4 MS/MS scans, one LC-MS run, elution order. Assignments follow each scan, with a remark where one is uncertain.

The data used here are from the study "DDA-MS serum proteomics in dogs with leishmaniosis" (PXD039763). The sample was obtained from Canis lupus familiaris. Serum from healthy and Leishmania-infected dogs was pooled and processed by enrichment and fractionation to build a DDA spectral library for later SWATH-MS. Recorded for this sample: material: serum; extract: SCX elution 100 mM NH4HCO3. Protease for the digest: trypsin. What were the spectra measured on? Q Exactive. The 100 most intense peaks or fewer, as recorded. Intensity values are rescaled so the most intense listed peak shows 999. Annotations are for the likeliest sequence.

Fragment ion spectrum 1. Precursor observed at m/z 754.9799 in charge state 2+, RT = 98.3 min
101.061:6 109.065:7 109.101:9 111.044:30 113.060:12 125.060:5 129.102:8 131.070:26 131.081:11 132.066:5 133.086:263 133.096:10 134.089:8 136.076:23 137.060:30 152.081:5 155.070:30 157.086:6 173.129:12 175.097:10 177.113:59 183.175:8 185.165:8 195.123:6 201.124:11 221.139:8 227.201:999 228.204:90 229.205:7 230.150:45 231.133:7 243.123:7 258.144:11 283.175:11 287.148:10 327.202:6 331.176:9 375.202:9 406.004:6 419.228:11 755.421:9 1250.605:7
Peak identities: none
Assignment: unknown

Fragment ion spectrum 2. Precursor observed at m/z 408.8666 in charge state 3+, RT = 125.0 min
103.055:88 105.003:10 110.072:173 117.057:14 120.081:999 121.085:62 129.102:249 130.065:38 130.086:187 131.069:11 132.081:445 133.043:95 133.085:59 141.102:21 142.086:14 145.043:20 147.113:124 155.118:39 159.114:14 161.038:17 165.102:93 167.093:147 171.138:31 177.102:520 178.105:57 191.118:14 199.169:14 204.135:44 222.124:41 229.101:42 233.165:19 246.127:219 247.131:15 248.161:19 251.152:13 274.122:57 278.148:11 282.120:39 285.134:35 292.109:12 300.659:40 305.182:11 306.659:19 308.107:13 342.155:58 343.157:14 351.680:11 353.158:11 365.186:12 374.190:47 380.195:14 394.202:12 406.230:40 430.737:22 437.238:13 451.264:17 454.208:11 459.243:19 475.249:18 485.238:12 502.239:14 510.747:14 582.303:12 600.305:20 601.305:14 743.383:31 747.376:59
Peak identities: none
Assignment: unknown

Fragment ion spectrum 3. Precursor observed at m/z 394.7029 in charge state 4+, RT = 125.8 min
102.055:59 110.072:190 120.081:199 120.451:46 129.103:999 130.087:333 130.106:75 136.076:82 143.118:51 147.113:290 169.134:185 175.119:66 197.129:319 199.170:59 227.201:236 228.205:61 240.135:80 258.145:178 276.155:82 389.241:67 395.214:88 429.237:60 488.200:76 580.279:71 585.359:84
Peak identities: 147.113 [y1 +K], 276.155 [y2 +E], 129.103 [b2²⁺ +KK], 130.087 [y1-NH3], 258.145 [y2-H2O], 102.055 [immonium E]
Assignment: KKQEAEENEITEK
Reliability: likely

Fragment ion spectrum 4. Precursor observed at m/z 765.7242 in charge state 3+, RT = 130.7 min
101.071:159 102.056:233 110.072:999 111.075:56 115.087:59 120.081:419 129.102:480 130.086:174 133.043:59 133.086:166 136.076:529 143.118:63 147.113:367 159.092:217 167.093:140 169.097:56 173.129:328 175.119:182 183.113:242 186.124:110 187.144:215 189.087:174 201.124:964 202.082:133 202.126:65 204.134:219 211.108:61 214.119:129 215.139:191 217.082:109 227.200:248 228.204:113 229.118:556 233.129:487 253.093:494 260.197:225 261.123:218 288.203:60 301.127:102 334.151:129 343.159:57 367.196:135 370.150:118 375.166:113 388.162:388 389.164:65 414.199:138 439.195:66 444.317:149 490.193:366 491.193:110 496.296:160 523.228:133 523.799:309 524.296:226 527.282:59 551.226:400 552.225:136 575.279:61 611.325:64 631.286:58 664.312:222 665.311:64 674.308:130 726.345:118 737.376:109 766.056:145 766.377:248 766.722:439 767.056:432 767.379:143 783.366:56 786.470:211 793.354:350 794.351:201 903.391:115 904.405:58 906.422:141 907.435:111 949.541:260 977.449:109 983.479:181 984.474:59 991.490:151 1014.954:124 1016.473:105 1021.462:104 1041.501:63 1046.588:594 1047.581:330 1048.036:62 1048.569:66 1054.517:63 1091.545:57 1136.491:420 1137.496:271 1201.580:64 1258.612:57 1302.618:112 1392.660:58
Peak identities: none
Assignment: no reliable match